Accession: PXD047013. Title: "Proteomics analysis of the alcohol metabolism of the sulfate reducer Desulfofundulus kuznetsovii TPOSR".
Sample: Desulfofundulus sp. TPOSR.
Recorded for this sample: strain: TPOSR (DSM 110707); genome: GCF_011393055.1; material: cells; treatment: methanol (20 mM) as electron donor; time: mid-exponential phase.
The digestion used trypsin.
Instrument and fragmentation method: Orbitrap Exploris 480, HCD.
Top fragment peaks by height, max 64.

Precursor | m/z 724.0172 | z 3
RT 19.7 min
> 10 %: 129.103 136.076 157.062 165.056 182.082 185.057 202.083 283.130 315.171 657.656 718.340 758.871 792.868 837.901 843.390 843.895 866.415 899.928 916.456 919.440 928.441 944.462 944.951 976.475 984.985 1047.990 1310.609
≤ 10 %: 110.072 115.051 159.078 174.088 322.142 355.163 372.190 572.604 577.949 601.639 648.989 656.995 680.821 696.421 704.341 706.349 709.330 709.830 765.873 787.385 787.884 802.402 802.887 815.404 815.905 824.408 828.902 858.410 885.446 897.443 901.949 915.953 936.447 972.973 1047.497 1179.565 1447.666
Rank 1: SNLGLTHHMFGRDHAGVGTY [99%]
Modifications: none
Precursor mass error: +5.7 ppm
Intensity explained: 68%
Backbone bonds with an ion: 14 of 19
Fragment matches: immonium H at 110.072, immonium Y at 136.076, internal-GT at 159.078, a2 at 174.088, y1 at 182.082, b2-17 at 185.057, b2 at 202.083, y2 at 283.130, b3 at 315.171, y3-18 at 322.142, b4-17 at 355.163, b4 at 372.190, y18^3 at 656.995, y7 at 704.341, b7-17 at 706.349, parent-17^3 at 718.340, y14^2 at 792.868, b15-18^2 at 828.902, b15^2 at 837.901, y15^2 at 843.390, y15^2 iso1 at 843.895, b16^2 at 866.415, y16^2 at 899.928, b17^2 at 915.953, b17^2 iso1 at 916.456, y17-18^2 at 919.440, y17^2 at 928.441, b18^2 at 944.462, y18-17^2 at 976.475, y18^2 at 984.985, y11 at 1179.565, y12 at 1310.609, y13 at 1447.666